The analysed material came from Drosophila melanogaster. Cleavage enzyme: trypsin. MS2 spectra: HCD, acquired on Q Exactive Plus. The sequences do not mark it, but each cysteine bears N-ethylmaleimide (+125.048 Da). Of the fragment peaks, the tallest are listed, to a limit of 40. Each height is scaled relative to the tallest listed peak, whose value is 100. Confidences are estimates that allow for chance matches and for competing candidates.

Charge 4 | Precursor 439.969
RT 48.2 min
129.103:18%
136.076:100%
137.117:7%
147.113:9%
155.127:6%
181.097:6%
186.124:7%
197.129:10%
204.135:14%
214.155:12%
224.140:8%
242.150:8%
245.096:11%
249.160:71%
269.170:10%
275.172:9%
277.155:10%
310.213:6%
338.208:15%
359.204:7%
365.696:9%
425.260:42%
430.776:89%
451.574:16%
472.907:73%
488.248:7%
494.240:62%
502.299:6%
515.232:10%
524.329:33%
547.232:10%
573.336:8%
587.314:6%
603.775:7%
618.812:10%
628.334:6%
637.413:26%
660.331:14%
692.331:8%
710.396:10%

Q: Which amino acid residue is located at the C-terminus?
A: Residue: lysine (K).

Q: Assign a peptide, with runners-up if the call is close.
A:
1) LYPM[Oxidation]IEHM[Oxidation]HANLAGK (firm)

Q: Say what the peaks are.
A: 129.103: y1-H2O | 136.076: Y immonium | 147.113: y1 | 186.124: y2-H2O | 204.135: y2 | 242.150: int LAG | 245.096: int PM[Oxidation] | 249.160: a2 | 275.172: y3 | 277.155: b2 | 494.240: y13+++ | 502.299: y5 | 515.232: b8-H2O++ | 573.336: y6 | 618.812: y11++ | 660.331: y12-CH4SO++ | 692.331: y12++ | 710.396: y7

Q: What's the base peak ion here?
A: m/z 136.076: Y immonium, the immonium ion of tyrosine.

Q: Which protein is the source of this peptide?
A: Polyadenylate-binding protein (pAbp, P21187), residues 576 to 590.

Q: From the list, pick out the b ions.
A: b2.

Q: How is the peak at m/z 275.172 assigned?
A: You are looking at y3 at m/z 275.172, which corresponds to the last 3 residues (AGK), charge 1+.